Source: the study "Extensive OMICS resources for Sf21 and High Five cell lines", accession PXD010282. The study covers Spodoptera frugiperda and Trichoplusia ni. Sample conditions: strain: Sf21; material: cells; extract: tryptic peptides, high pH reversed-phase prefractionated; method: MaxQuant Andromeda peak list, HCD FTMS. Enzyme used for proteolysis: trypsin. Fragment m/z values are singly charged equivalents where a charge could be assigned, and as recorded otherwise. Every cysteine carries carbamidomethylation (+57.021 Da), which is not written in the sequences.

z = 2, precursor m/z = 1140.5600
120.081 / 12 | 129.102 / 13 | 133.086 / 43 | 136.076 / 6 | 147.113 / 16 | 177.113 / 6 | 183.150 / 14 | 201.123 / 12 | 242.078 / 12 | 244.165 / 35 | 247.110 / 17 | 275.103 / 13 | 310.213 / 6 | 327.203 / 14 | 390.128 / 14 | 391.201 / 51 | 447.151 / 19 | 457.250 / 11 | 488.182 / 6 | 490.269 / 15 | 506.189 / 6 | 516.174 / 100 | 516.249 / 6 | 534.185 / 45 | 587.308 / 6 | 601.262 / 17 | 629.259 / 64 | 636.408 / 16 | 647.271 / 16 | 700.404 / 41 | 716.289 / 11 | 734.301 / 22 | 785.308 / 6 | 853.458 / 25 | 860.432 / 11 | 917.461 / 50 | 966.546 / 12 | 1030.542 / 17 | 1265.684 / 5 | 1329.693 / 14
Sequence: QYDGSLSSIDALLGCPIVM[Oxidation]PK - probable, 90%
PTMs: oxidation on M19
Chemical formula: C99H162N24O33S2
Calculated monoisotopic mass: 2279.1178 Da
Mass error: -5.4 ppm
Order not fixed by the main ion series: Q1-I9, D10-L12, P16-I17
Interpreted peaks: 391.201 [y3] | 917.461 [y8] | 534.185 [b5-17] | 700.404 [y6] | 244.165 [y2] | 853.458 [y8-64] | 734.301 [b7-17] | 447.151 [b4-17] | 247.110 [int. VM[Oxidation]] | 1030.542 [y9] | 647.271 [b6-17] | 636.408 [y6-64] | 147.113 [y1] | 490.269 [y4] | 1329.693 [y12] | 327.203 [y3-64] | 390.128 [b3-17] | 275.103 [b2-17] | 129.102 [y1-18] | 966.546 [y9-64] | 201.123 [int. SL] | 860.432 [y7] | 457.250 [int. PIVM[Oxidation]] | 136.076 [imm. Y] | 310.213 [int. PIV] | 1265.684 [y12-64]